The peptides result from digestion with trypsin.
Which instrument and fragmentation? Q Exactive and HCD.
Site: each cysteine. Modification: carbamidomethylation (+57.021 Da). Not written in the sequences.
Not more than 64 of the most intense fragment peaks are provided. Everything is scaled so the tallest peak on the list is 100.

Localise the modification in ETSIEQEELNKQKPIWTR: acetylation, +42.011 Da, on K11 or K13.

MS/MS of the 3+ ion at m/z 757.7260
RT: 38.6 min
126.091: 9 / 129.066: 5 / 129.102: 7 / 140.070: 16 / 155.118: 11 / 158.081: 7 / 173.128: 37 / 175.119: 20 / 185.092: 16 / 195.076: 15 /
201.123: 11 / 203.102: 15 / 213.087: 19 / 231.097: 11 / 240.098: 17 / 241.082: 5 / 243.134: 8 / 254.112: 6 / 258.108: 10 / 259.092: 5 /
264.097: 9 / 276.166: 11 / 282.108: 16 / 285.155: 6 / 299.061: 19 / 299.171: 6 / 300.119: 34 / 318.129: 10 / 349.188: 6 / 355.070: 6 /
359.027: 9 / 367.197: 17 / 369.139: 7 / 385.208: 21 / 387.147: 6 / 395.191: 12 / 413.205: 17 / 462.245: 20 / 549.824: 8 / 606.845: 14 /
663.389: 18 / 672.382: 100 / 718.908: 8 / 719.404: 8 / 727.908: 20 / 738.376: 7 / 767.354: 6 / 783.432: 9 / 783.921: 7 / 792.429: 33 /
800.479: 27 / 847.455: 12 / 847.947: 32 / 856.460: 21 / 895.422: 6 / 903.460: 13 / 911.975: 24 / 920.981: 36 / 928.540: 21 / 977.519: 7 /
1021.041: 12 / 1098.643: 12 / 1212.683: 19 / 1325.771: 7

On the basis of y6 at 800.479 and y7 at 928.540, the site that fits is K11, not K13. Site assignment: K11 (ETSIEQEELNK(+42.01)QKPIWTR).

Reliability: good
Annotation:
ion	m/z
y1	175.119
y2	276.166
y3	462.245
y5	672.382
y6	800.479
y7	928.540
y8	1098.643
y8^2+	549.824
y9	1212.683
y9^2+	606.845
y10	1325.771
y10^2+	663.389
y11^2+	727.908
y12^2+	792.429
y13^2+	856.460
y14^2+	920.981
y15^2+	977.519
y16^2+	1021.041
b2	231.097
b3	318.129
y11-H2O^2+	718.908
y12-NH3^2+	783.921
y13-H2O^2+	847.455
y13-NH3^2+	847.947
y14-H2O^2+	911.975
b2-H2O	213.087
b3-H2O	300.119
b4-H2O	413.205
a2	203.102
SI-CO internal	173.128
SI internal	201.123
EQ-H2O internal	240.098
EE-H2O internal	241.082
IE internal	243.134
EQ internal	258.108
EE internal	259.092
NK(+42.01) internal	285.155
K(+42.01)Q internal	299.171
immonium K(ac)-NH3	126.091
y11-H2O^2+ M+1	719.404